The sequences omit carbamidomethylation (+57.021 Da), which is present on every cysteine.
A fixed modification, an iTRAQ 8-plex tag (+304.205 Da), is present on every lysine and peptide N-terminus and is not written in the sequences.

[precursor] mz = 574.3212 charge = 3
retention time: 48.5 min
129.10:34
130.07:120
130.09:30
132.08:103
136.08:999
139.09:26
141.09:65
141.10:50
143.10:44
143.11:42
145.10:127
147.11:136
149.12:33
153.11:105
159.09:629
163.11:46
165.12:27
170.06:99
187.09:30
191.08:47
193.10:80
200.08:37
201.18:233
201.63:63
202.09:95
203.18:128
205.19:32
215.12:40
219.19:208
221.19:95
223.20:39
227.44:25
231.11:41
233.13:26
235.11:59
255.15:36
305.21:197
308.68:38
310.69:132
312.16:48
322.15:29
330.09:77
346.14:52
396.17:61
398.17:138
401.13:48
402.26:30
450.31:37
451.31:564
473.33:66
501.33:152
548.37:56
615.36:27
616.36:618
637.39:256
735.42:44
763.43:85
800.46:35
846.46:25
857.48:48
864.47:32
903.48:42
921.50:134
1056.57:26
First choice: PVDFTGYWK - very high
Modified residues: only the fixed ones | Elemental formula: C69[13C]14H121N17[15N]2O20 | Calculated mass: 1719.9446 Da | Mass error: -1.6 ppm | Residues the ladder does not order: none
Ion assignments:
ion	m/z
y1	451.31
y2	637.39
y3	800.46
y4	857.48
b1	402.26
b2	501.33
b3	616.36
b4	763.43
b5	864.47
b6	921.50
y2-17^2	310.69
b5-18	846.46
b6-18	903.48
a2	473.33
imm(Y)	136.08
imm(W)	159.09
cleaved tag	305.21

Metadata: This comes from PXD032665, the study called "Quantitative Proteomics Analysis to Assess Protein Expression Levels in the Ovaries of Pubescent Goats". Species: Capra hircus. Cleavage enzyme: trypsin. What were the spectra measured on? Q Exactive HF.